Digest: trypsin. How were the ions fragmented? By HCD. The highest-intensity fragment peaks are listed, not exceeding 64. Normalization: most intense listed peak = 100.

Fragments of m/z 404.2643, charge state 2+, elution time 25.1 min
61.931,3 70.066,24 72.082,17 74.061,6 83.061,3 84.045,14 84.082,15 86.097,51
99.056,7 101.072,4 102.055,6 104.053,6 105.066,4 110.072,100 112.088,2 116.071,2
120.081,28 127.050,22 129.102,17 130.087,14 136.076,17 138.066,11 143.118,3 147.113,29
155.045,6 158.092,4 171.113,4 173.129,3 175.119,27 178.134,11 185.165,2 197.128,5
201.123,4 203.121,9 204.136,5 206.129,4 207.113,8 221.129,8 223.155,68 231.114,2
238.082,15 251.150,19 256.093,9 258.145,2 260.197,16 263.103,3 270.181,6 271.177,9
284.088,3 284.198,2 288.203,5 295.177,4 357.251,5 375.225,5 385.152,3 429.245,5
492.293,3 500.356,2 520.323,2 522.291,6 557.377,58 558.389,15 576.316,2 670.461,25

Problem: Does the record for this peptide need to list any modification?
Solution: No.

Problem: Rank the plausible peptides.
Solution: HIGLVLR
Assignment confidence: firm

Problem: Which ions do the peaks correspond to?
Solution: immonium V 72.082, immonium L/I 86.097, immonium H 110.072, immonium R-NH3 112.088, int. IG-CO 143.118, y1-NH3 158.092, int. IG 171.113, y1 175.119, a2 223.155, b2 251.150, int. GLV 270.181, y2-NH3 271.177, int. IGL 284.198, y2 288.203, y4 500.356, b5 520.323, y5 557.377, y6 670.461